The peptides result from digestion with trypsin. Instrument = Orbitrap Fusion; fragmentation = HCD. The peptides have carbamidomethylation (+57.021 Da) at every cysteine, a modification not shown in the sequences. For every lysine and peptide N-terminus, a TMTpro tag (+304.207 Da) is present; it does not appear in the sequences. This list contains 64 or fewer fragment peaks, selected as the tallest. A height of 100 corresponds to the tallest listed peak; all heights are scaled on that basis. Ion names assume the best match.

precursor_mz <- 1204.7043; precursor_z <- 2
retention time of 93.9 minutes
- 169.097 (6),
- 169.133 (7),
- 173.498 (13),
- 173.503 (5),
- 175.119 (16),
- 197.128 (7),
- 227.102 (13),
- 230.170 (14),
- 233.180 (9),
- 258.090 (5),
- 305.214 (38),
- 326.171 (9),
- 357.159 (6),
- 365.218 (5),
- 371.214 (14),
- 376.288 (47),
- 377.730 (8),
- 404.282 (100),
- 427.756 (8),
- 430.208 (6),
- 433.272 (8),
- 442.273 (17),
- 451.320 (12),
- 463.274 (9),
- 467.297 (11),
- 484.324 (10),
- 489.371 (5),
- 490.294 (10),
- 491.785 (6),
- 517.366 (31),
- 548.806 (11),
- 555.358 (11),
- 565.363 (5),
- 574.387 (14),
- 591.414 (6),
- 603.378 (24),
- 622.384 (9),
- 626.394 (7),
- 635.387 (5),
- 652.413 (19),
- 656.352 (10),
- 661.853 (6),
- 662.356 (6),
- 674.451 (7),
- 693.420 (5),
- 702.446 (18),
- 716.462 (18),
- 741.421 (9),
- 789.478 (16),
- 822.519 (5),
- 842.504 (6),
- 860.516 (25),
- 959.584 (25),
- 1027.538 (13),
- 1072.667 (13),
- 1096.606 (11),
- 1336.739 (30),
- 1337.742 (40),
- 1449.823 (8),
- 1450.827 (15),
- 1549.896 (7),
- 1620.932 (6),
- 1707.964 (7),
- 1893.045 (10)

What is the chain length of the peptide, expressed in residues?
Peptide length = 21 residues.

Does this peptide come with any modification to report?
No modifications to list.

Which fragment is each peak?
175.119 y1+, 484.324 y4+, 555.358 y5+, 652.413 y6+, 822.519 y8+, 1336.739 y13+, 1449.823 y14+, 404.282 b1+, 517.366 b2+, 574.387 b3+, 702.446 b4+, 789.478 b5+, 860.516 b6+, 959.584 b7+, 1072.667 b8+, 467.297 y4-NH3+, 635.387 y6-NH3+, 842.504 b6-H2O+, 376.288 a1+, 489.371 a2+, 674.451 a4+, 169.097 int(PA), 169.133 int(PV-CO), 197.128 int(PV), 258.090 int(PC), 357.159 int(PCV), 365.218 int(PAPV), 305.214 tag ion, 1337.742 y13+ M+1, 1450.827 y14+ M+1

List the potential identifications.
* VIGQSAVLPCVASGLPAPVIR: 99%

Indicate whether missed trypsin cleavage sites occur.
None were missed.

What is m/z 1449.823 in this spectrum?
m/z 1449.823 is assigned as y14+, that is, the last 14 residues (LPCVASGLPAPVIR), charge 1+.

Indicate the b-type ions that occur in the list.
b1, b2, b3, b4, b5, b6, b7 and b8.